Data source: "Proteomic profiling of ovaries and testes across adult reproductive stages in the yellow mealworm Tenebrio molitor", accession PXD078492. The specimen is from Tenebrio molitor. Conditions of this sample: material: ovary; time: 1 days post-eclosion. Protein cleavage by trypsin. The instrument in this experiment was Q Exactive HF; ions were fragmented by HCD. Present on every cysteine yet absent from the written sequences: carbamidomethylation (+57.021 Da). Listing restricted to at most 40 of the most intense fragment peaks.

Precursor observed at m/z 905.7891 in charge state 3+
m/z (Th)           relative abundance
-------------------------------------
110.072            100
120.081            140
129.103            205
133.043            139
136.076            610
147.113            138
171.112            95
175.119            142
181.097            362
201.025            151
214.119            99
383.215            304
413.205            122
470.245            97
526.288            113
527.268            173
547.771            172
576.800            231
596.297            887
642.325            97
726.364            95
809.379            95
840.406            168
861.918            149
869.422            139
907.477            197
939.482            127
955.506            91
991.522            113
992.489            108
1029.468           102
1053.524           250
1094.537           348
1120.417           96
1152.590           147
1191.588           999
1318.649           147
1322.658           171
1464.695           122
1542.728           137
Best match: TPVDIAENVNVVCLPPQGTNVDHAR, probability 70%; or PTVDIAENVNVVCLPPQGTNVDHAR, probability 25%
The order of two neighbouring residues is in doubt.
Peak assignments (first sequence): y11 (1191.588) | y11(2+) (596.297) | b2-H2O (181.097) | y10 (1094.537) | y3 (383.215) | b10 (1053.524) | y10(2+) (547.771) | b8 (840.406) | b11 (1152.590) | y1 (175.119) | immonium C(cam) (133.043) | y8 (869.422) | b9 (939.482) | b4 (413.205) | y13 (1464.695) | b5 (526.288) | immonium H (110.072) | int(NV) (214.119) | int(VCLP) (470.245) | a2 (171.112) | b7 (726.364)